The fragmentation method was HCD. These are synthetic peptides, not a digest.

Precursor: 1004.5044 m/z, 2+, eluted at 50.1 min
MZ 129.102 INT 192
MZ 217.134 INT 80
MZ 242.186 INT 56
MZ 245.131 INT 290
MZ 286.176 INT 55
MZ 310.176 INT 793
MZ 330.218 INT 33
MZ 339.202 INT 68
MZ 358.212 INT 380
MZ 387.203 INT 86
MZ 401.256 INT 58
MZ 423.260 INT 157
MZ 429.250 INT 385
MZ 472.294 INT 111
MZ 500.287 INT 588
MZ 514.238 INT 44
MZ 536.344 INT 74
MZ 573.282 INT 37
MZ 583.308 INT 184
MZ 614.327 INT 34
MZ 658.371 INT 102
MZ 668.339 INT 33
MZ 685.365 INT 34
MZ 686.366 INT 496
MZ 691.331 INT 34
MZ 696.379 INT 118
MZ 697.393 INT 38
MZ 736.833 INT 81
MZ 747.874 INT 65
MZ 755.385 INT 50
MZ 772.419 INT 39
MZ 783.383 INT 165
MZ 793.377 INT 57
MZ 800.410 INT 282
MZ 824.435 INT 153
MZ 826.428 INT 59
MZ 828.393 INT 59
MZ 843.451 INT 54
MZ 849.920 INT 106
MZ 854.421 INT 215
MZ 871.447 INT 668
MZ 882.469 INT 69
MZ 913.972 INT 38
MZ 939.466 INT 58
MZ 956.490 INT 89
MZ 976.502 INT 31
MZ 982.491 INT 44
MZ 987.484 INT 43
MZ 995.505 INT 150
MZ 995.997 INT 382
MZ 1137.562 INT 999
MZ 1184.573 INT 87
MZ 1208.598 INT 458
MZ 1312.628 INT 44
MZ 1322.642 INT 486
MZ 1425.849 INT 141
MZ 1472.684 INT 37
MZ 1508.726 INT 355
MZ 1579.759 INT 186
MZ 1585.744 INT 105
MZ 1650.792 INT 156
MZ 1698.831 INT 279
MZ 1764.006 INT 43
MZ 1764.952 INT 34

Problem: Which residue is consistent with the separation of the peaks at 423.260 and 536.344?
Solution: The spacing comes out at 113.084. That corresponds to leucine or isoleucine (L/I), residue mass 113.084.

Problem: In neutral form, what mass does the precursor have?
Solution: 2006.994 Da, i.e. (m/z − 1.00728) × 2.

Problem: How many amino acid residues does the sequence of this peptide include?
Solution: It contains 17 residues.

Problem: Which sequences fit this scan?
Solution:
#1 PFIAAWNAPTDQC[Carbamidomethyl]LIKY (secure, 99%)

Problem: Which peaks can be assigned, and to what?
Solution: 217.134 is a2; 242.186 is int(IK); 245.131 is b2; 310.176 is y2; 330.218 is a3; 358.212 is b3; 401.256 is a4; 423.260 is y3; 429.250 is b4; 472.294 is a5; 500.287 is b5; 536.344 is y4; 658.371 is a6; 686.366 is b6; 696.379 is y5; 772.419 is a7; 783.383 is b7-NH3; 800.410 is b7; 824.435 is y6; 843.451 is a8; 854.421 is b8-NH3; 871.447 is b8; 913.972 is b16++; 939.466 is y7; 995.505 is prec-H2O++; 995.997 is prec-NH3++; 1137.562 is y9; 1184.573 is b11; 1208.598 is y10; 1312.628 is b12; 1322.642 is y11; 1508.726 is y12; 1579.759 is y13; 1585.744 is b14; 1650.792 is y14; 1698.831 is b15

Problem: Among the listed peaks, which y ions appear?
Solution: y2, y3, y4, y5, y6, y7, y9, y10, y11, y12, y13 and y14.

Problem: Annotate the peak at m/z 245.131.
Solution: Ion: b2. m/z: 245.131. Corresponds to the first 2 residues (PF), charge 1+.

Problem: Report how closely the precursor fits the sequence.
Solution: The calculated value is m/z 1004.5035, and the resulting error is +0.9 ppm.

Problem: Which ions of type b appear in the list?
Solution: b2, b3, b4, b5, b6, b7, b8, b11, b12, b14, b15 and b16.